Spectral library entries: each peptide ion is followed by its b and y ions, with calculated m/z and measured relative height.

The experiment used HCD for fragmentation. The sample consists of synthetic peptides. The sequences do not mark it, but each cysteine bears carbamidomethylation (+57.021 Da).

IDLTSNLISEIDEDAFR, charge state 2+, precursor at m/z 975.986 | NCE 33
175.119	73	y1
229.118	186	b2
322.187	45	y2
342.202	106	b3
393.224	233	y3
443.250	84	b4
508.251	99	y4
530.282	21	b5
637.294	204	y5
644.325	155	b6
654.328	4	y11++
752.321	208	y6
757.409	165	b7
861.931	3	y15++
865.405	192	y7
870.493	24	b8
994.448	175	y8
1081.480	999	y9
1086.568	6	b10
1194.564	676	y10
1307.648	180	y11
1421.691	156	y12
1508.723	196	y13
1609.770	86	y14
1722.854	9	y15
1837.881	4	y16

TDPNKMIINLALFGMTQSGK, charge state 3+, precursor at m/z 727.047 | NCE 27
147.113	120	y1
217.082	195	b2
291.166	101	y3
428.205	187	y8++
514.266	340	b9++
520.266	134	y10++
520.273	134	y5
570.808	353	b10++
606.326	352	b11++
651.313	115	y6
708.334	999	y7
800.397	184	b7
812.433	136	y15++
830.433	121	b15++
855.403	990	y8
913.481	127	b8
968.487	840	y9
982.029	114	y18++
1027.524	321	b9
1039.524	376	y10
1039.542	376	y19++
1152.608	96	y11
1211.645	266	b11

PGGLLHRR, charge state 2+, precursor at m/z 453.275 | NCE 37
155.081	215	b2
175.119	999	y1
212.103	399	b3
325.187	206	b4
376.238	90	y6++
404.749	177	y7++
438.271	59	b5
575.330	90	b6
581.363	58	y4
808.490	97	y7

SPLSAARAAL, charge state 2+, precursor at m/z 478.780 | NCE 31
132.102	33	y1
185.092	253	b2
203.139	16	y2
274.176	5	y3
298.176	82	b3
342.195	16	b7++
377.714	20	b8++
385.208	26	b4
386.737	4	y8++
413.233	16	b9++
430.277	20	y4
435.264	116	y9++
501.314	112	y5
572.352	258	y6
659.383	999	y7
683.383	6	b7
772.468	490	y8
825.458	18	b9
869.520	25	y9

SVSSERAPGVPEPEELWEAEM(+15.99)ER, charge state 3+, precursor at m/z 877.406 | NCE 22
175.119	46	y1
187.108	82	b2
274.140	14	b3
304.162	49	y2
436.217	13	b9++
451.197	69	y3
483.703	94	y7++
485.751	106	b10++
534.278	47	b11++
540.245	40	y8++
580.240	122	y4
598.799	97	b12++
604.766	17	y9++
646.315	27	b6
647.325	19	b13++
651.277	255	y5
711.847	34	b14++
717.353	154	b7
717.814	806	y11++
776.368	154	b15++
780.319	310	y6
782.335	25	y12++
830.862	942	y13++
832.910	250	b16++
871.427	120	b9
880.396	17	y14++
925.950	105	b17++
957.433	77	y16++
966.399	349	y7
970.495	999	b10
990.471	68	b18++
992.951	11	y17++
1025.990	46	b19++
1079.483	96	y8
1090.511	11	b20++
1135.523	11	y19++
1196.591	344	b12
1208.525	48	y9
1222.555	89	y21++
1337.568	16	y10
1422.686	16	b14
1434.621	152	y11
1551.729	28	b15
1563.663	12	y12
1660.716	38	y13
1664.813	20	b16

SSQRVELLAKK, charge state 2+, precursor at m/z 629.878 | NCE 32
147.113	288	y1
275.208	273	y2
346.245	111	y3
457.259	50	b8++
459.329	56	y4
687.342	243	b6
800.426	330	b7
913.510	683	b8
984.547	999	b9
1112.642	329	b10

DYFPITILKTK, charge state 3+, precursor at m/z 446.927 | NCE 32
147.113	145	y1
248.160	150	y2
279.098	306	b2
376.255	147	y3
457.308	686	y8++
489.340	232	y4
530.842	113	y9++
602.424	170	y5
703.471	999	y6
816.555	344	y7
913.608	131	y8

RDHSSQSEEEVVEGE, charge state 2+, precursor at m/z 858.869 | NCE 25
148.060	45	y1
205.082	52	y2
272.135	18	b2
334.124	134	y3
433.193	158	y4
496.226	45	b4
528.721	45	b9++
532.261	49	y5
583.258	40	b5
593.242	802	b10++
642.776	999	b11++
661.304	27	y6
692.310	607	b12++
711.317	91	b6
756.832	805	b13++
785.342	262	b14++
927.391	45	b8
1056.434	75	b9
1185.477	114	b10
1284.545	278	b11
1383.614	154	b12

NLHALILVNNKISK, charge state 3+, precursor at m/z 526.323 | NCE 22
147.113	34	y1
228.134	104	b2
234.145	42	y2
347.229	26	y3
365.193	63	b3
401.743	121	y7++
549.314	44	b5
589.367	44	y5
606.887	243	y11++
662.398	241	b6
672.411	37	b12++
675.417	999	y12++
703.410	361	y6
715.928	52	b13++
775.482	247	b7
802.478	147	y7

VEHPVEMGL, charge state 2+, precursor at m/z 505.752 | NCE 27
132.102	840	y1
189.123	999	y2
229.118	22	b2
320.164	162	y3
346.174	81	b6++
366.177	358	b3
411.694	24	b7++
440.205	125	b8++
463.230	54	b4
562.298	146	b5
645.328	51	y6
691.341	814	b6
822.381	715	b7
879.403	876	b8

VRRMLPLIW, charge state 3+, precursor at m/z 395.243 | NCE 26
205.097	391	y1
318.181	28	y2
328.705	50	b5++
377.231	34	b6++
433.773	896	b7++
490.315	999	b8++
866.539	112	b7

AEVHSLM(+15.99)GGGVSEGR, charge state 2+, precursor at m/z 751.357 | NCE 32
175.119	86	y1
201.087	264	b2
232.140	305	y2
300.155	59	b3
433.195	54	y9++
437.214	492	b4
448.215	166	y4
524.246	305	b5
601.783	999	y12++
604.305	124	y6
637.330	119	b6
651.317	256	y13++
661.326	124	y7
718.348	664	y8
784.366	146	b7
865.383	341	y9
978.467	258	y10
1054.499	64	b11
1065.499	813	y11
1202.558	184	y12

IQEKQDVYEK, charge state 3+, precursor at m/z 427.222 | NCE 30
147.113	999	y1
242.150	132	b2
276.155	425	y2
439.219	839	y3
455.237	318	y7++
502.756	217	b8++
519.759	455	y8++
538.287	846	y4
583.788	434	y9++
653.314	438	y5
742.373	223	b6
781.373	410	y6
909.468	229	y7

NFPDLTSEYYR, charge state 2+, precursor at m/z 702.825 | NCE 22
175.119	8	y1
262.119	213	b2
338.182	8	y2
359.171	17	b3
466.230	1	y7++
474.198	5	b4
501.246	16	y3
572.269	999	y9++
587.282	16	b5
630.288	12	y4
645.804	62	y10++
688.330	10	b6
717.320	55	y5
818.368	71	y6
904.405	2	b8
931.452	36	y7
1046.479	36	y8
1067.468	2	b9
1143.532	560	y9